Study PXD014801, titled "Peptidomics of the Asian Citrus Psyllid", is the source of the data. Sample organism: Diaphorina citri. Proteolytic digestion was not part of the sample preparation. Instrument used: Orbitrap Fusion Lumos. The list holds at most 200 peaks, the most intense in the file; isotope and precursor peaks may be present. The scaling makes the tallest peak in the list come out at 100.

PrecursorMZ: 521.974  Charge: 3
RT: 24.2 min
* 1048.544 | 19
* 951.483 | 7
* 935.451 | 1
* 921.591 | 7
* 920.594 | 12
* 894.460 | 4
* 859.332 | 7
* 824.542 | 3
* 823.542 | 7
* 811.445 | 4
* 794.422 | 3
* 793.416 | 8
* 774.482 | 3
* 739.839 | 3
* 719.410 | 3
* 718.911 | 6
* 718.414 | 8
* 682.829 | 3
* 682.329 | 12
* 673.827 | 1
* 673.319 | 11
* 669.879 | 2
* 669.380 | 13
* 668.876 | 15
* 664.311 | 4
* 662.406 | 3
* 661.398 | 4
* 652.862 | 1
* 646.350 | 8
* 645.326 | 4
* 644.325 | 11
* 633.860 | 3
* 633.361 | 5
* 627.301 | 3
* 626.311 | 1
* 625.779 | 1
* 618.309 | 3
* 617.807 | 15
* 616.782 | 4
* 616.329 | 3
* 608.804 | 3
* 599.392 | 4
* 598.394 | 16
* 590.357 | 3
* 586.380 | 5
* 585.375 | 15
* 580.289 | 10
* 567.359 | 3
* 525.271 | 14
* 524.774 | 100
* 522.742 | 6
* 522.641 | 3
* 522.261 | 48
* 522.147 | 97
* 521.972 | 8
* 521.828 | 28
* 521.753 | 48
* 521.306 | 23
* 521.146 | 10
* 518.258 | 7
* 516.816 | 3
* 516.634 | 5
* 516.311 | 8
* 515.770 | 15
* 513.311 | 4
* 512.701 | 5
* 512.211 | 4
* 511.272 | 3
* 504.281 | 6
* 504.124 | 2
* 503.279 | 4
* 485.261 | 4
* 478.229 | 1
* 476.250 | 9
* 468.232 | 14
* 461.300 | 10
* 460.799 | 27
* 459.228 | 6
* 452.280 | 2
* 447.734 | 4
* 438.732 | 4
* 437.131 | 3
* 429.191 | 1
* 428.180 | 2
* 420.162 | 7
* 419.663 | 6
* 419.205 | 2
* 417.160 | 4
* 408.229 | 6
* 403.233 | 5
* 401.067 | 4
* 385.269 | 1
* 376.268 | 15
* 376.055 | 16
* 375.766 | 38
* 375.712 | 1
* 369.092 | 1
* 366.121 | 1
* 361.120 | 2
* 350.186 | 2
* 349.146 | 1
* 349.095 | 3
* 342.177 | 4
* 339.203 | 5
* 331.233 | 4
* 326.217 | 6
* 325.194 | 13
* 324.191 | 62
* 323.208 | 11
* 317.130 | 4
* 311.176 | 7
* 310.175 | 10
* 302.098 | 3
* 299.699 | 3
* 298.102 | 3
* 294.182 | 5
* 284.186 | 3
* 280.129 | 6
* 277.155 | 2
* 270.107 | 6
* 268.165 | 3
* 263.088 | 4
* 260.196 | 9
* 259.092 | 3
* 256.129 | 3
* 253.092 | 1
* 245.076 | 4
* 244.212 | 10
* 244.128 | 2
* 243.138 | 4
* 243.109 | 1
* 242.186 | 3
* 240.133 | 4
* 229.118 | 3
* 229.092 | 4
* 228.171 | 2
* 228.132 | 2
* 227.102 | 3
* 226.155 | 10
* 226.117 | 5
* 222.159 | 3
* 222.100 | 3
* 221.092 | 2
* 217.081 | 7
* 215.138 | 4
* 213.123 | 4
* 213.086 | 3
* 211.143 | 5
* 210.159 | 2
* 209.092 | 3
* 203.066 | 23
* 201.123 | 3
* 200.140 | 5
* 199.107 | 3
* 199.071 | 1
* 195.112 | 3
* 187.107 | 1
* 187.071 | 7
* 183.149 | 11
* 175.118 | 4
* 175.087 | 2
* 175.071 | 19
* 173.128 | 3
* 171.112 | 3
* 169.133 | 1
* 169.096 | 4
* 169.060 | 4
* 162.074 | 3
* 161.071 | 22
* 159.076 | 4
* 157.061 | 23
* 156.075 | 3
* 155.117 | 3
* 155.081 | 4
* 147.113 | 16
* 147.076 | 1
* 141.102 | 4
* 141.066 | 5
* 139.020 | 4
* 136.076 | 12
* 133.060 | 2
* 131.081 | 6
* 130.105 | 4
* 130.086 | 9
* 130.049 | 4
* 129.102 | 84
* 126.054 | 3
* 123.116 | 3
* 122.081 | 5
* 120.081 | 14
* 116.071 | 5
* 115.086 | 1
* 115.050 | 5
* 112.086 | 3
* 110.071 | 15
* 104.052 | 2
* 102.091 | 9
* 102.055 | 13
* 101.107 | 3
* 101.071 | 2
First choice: KVASEEPPKPAVALK
Confidence in the match: strong
Modified residues: none
Chemical formula: C71H122N18O21
Share of listed intensity explained: 21%
Backbone bonds with an ion: 9 of 14
Protein: MICOS complex subunit (LOC103505869, A0A1S3CV66)
Protein positions: 211-225
Organism: Diaphorina citri
Precursor neutral mass: 1562.900 Da
Assigned peaks: 147.11 [y1]; 260.20 [y2]; 331.23 [y3]; 598.39 [y6]; 299.70 [y6 2+]; 823.54 [y8]; 920.59 [y9]; 460.80 [y9 2+]; 633.36 [y12 2+]; 668.88 [y13 2+]; 718.41 [y14 2+]; 228.17 [b2]; 644.33 [b6]; 652.86 [b13 2+]; 129.10 [y1-H2O]; 130.09 [y1-NH3]; 242.19 [y2-H2O]; 516.31 [y10-H2O 2+]; 210.16 [b2-H2O]; 211.14 [b2-NH3]; 141.10 [b3-H2O 2+]; 626.31 [b6-H2O]; 627.30 [b6-NH3]; 101.11 [a1]; 616.33 [a6]; 521.97 [prec 3+]; 102.06 [Imm-E]; 130.11 [y1-H2O iso1]; 461.30 [y9 2+ iso1]; 516.82 [y10-H2O 2+ iso1]; 599.39 [y6 iso1]; 633.86 [y12 2+ iso1]; 645.33 [b6 iso1]; 669.38 [y13 2+ iso1]; 669.88 [y13 2+ iso2]; 718.91 [y14 2+ iso1]; 719.41 [y14 2+ iso2]; 824.54 [y8 iso1]; 921.59 [y9 iso1]